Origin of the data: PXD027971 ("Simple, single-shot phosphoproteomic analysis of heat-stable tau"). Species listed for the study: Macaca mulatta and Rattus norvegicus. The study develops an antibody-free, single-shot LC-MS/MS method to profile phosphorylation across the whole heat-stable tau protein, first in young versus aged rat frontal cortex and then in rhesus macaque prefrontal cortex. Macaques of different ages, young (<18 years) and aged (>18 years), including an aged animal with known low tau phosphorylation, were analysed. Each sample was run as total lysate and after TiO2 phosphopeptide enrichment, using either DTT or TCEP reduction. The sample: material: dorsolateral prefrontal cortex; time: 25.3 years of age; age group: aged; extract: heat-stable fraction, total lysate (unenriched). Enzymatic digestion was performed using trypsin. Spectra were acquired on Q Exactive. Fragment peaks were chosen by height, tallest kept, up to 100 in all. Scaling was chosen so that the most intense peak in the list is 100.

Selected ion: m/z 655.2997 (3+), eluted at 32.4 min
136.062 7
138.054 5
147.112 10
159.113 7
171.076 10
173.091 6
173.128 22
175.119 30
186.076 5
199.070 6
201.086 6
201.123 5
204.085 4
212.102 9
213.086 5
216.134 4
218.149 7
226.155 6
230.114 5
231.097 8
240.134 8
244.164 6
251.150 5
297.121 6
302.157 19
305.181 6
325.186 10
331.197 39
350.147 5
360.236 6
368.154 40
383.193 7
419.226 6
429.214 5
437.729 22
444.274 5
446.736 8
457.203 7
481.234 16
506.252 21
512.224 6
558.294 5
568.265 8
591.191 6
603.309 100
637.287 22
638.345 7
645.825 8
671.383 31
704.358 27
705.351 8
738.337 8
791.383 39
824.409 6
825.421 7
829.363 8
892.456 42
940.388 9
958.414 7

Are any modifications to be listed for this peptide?
No, none to report.

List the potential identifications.
TEHISSSSENTSTPSSNAK
Est. probability: 99%
Runners-up: nothing close

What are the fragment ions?
147.112,y1
201.123,y2-NH3
213.086,b2-H2O
218.149,y2
231.097,b2
251.150,internal HI
302.157,y6++
350.147,b3-H2O
368.154,b3
419.226,y4
457.203,internal PSSNA
481.234,b4
506.252,y5
568.265,b5
603.309,y6
637.287,b6-H2O
704.358,y7
791.383,y8
829.363,b8
940.388,b9-H2O
958.414,b9

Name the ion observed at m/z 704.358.
That peak, m/z 704.358, is y7: the last 7 residues (TPSSNAK), charge 1+.

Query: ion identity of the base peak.
The ion y6 accounts for m/z 603.309: the last 6 residues (PSSNAK), charge 1+.

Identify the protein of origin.
Adenomatous polyposis coli protein (EGK_16751, G7MVJ3, Macaca mulatta), residues 1302 to 1320 (not unique: other genes encoding it, 1).

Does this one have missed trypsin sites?
None were missed.